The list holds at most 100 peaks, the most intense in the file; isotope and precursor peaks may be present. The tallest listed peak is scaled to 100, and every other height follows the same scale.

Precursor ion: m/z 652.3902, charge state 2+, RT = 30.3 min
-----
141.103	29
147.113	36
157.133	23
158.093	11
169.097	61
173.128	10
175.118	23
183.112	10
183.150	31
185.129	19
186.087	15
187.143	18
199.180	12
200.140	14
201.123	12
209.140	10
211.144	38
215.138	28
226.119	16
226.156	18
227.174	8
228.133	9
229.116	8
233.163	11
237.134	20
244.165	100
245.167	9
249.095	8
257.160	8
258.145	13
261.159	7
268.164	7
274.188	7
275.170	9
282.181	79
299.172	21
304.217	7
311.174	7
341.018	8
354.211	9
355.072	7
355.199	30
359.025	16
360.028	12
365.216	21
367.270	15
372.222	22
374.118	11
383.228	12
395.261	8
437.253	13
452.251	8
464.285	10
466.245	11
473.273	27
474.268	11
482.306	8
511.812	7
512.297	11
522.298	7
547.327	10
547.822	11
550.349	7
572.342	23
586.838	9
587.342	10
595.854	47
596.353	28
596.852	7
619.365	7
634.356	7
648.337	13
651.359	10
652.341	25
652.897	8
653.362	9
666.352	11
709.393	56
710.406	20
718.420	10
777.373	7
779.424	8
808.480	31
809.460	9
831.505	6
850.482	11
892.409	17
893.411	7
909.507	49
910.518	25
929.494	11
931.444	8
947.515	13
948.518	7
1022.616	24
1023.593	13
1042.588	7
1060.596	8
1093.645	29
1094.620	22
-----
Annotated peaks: {"147.113": "y1 +K", "244.165": "y2 +P", "372.222": "y3 +Q", "473.273": "y4 +T", "572.342": "y5 +V", "709.393": "y6 +H", "355.199": "y6(2+)", "808.480": "y7 +V", "909.507": "y8 +T", "1022.616": "y9 +L", "511.812": "y9(2+)", "1093.645": "y10 +A", "547.327": "y10(2+)", "595.854": "y11(2+) +P", "211.144": "b2 +LP", "282.181": "b3 +A", "395.261": "b4 +L", "831.505": "b8", "1060.596": "b10 +TQ", "226.156": "y2-H2O", "354.211": "y3-H2O", "586.838": "y11-H2O(2+)", "587.342": "y11-NH3(2+)", "1042.588": "b10-H2O", "522.298": "b10-NH3(2+)", "183.150": "a2", "367.270": "a4", "141.103": "int(PA-CO)", "157.133": "int(AL-CO)", "169.097": "int(PA)", "173.128": "int(TV-CO)", "183.112": "int(TV-H2O)", "185.129": "int(AL)", "187.143": "int(LT-CO)", "201.123": "int(TV)", "209.140": "int(VH-CO)", "215.138": "int(LT)", "226.119": "int(QP)", "237.134": "int(VH)", "383.228": "int(PALT)", "437.253": "int(TVHV)", "245.167": "y2 13C", "596.353": "y11(2+) 13C", "596.852": "y11(2+) 13C2", "910.518": "y8 13C"}
Ranked matches:
  LPALTVHVTQPK | 99%
Mass error: -0.1 ppm
Share of listed intensity explained: 64%
Cleavages seen: 11 of 11
Protein match: Prosaposin (PSAP, P07602)
Location: 393-404
Taxon: Homo sapiens
Measured neutral mass: 1302.766 Da
Residues whose order the peaks leave open: none

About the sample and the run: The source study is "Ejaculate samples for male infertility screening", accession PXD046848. Sampled organism(s): Homo sapiens. Experimental condition: material: whole ejaculate; clinical group: healthy normozoospermic fertile. For digestion, trypsin was used. Data acquired on Q Exactive HF.